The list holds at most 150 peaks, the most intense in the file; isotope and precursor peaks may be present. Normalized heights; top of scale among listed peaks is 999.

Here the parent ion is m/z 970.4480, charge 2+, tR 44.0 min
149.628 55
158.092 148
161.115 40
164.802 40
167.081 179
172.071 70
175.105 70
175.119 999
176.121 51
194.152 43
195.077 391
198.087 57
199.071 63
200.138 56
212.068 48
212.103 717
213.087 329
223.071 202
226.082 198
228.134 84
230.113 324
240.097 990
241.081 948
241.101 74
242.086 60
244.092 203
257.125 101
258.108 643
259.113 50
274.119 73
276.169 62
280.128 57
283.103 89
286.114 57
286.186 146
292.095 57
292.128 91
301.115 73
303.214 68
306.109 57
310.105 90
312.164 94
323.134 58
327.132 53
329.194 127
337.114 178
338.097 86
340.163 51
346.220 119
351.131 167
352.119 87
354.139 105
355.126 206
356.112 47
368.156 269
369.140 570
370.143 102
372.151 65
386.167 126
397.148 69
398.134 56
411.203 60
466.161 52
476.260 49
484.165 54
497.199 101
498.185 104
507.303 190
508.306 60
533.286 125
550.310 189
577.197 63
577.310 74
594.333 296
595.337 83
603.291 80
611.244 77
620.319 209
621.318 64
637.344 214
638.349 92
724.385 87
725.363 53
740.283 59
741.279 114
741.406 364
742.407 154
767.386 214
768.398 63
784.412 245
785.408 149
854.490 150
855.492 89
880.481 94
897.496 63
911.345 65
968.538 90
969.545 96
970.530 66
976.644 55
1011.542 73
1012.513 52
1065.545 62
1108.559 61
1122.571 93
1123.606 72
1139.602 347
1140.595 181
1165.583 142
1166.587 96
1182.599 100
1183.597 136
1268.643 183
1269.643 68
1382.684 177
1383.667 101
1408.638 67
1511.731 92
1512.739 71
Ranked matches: unknown
Observed mass: 1938.881 Da

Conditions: Enzyme: trypsin. Acquired with HCD fragmentation.